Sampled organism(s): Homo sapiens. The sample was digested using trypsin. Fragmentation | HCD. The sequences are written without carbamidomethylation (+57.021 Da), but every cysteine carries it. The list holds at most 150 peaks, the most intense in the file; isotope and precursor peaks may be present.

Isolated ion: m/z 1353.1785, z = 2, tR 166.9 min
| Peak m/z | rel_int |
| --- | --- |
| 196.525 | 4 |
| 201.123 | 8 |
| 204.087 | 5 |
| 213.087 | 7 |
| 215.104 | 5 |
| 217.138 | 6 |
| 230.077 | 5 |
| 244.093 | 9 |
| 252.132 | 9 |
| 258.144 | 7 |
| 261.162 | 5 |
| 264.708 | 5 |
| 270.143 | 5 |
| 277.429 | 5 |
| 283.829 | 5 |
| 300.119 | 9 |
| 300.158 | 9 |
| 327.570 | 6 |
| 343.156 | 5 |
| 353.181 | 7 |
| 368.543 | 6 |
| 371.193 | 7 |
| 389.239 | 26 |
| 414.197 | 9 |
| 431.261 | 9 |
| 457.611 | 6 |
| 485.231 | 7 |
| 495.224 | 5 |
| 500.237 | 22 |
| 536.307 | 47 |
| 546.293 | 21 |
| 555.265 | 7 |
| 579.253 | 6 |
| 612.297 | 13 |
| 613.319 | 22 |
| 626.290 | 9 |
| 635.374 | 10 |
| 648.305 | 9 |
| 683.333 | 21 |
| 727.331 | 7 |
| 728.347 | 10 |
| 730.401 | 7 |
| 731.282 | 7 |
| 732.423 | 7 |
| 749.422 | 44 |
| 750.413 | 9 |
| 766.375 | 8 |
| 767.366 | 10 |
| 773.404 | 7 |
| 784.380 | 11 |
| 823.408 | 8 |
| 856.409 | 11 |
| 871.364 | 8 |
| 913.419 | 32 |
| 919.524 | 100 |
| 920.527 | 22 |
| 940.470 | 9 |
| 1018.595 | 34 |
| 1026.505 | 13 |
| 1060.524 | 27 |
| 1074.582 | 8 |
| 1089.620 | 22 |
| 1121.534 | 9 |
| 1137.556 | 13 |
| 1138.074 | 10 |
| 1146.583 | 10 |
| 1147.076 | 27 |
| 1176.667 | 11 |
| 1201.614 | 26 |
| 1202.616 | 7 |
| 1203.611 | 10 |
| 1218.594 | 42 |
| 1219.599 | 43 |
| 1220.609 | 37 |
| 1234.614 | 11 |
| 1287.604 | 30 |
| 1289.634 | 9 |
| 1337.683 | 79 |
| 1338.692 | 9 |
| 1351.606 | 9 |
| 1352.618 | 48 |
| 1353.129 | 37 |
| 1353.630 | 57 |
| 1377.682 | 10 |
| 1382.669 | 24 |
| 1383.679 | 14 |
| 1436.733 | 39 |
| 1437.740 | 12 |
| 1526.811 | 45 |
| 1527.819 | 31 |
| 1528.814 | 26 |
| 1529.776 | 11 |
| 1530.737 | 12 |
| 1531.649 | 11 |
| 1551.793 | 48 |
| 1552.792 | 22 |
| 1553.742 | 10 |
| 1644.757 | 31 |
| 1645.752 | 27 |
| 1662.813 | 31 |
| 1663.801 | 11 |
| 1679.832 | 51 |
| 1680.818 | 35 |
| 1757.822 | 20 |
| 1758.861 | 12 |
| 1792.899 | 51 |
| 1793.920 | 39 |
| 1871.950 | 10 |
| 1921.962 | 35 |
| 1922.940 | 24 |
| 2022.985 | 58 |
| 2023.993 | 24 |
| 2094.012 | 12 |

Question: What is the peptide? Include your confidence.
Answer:
- AVENPTATEIQ[Deamidated]DVCSAVGLNVFLEK, 0.99

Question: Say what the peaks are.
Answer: 919.524 y8, 2022.985 y18, 1679.832 y15, 1792.899 y16, 536.307 y4, 749.422 y6, 1921.962 y17, 1018.595 y9, 913.419 b9, 1662.813 y15-NH3, 389.239 y3, 2023.993 y18 isotope, 500.237 int PTATE, 613.319 int PTATEI, 920.527 y8 isotope, 1089.620 y10, 683.333 b7, 612.297 b6, 1137.556 b11-H2O, 1026.505 b10, 2094.012 y19, 784.380 b8, 1176.667 y11, 635.374 y5, 767.366 b8-NH3, 1203.611 y22 2+, 1146.583 y21 2+, 1138.074 y21-NH3 2+, 244.093 int EN, 252.132 int PTA-H2O, 300.158 b3, 414.197 b4, 766.375 b8-H2O, 371.193 int PTAT, 258.144 y2-H2O, 270.143 int PTA, 261.162 int FL, 215.104 int DV